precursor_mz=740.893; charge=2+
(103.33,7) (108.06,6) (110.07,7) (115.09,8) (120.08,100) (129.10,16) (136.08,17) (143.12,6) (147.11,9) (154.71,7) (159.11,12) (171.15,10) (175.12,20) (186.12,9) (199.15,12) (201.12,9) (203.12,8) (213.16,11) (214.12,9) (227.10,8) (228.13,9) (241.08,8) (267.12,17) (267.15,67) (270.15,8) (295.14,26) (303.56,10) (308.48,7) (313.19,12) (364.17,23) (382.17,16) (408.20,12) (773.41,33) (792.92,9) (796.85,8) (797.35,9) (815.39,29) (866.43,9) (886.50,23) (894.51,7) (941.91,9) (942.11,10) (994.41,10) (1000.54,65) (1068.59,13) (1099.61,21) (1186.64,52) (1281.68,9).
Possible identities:
1. FFSVNLNEEILR, secure, 99%
Modifications: none
Theoretical neutral mass: 1479.7722 Da
Intensity explained: 57%
Species: Bos taurus
Peak labels:
175.12,y1
773.41,y6
886.50,y7
1000.54,y8
1099.61,y9
1186.64,y10
295.14,b2
382.17,b3
364.17,b3-H2O
267.15,a2
186.12,internal VN-CO
214.12,internal VN
228.13,internal NL
120.08,imm. F

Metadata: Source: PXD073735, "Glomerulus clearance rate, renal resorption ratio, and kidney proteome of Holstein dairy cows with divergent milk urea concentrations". Sample origin: Bos taurus. Sample conditions: strain: German Holstein; material: kidney cortex and medulla; medium: total mixed ration, 15% crude protein. Peptides were produced with trypsin as the protease. Acquisition instrument: Q Exactive HF.